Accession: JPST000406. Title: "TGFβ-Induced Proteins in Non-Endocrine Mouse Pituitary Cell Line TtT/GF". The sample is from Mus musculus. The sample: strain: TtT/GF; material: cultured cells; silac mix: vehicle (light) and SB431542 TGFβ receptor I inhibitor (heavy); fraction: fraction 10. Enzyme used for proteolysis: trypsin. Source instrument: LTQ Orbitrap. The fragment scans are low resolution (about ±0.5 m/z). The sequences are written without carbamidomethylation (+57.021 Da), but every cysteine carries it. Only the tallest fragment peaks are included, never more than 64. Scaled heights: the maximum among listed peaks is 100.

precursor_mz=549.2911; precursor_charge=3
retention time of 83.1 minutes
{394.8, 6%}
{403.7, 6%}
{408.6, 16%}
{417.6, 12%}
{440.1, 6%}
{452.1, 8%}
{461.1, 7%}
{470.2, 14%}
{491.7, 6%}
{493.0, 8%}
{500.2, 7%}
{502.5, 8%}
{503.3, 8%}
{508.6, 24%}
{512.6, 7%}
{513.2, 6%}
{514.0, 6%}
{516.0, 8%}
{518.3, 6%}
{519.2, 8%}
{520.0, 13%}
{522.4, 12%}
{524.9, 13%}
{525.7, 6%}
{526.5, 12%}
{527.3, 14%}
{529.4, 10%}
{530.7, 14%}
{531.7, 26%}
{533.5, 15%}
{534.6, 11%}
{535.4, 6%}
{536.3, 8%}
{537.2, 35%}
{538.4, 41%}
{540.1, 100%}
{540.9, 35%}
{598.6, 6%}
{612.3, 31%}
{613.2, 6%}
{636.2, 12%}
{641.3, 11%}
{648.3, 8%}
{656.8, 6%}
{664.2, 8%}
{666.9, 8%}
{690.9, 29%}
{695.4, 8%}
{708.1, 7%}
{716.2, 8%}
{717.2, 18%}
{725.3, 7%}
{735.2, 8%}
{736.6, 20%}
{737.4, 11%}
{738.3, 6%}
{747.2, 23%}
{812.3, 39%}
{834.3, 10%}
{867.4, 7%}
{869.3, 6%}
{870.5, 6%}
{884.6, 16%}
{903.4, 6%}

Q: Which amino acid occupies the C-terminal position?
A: K, that is, lysine.

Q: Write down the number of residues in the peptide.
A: Peptide length = 15 residues.

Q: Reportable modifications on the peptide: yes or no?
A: Yes, list a heavy SILAC label on K15.

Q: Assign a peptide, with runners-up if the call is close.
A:
1) DPYSGQSVSLFQALK(+6) [very high]

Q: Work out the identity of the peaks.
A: b8^2+ (417.6), b9^2+ (461.1), b5 (520.0), y5 (612.3), y5 isotope (613.2), y12^2+ (636.2), b6 (648.3), b13^2+ (690.9), y13^2+ or b7-18 (717.2), y6 (725.3), b7 (735.2), b14^2+ (747.2), y7 (812.3), b8 (834.3)

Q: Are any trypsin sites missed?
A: It has none.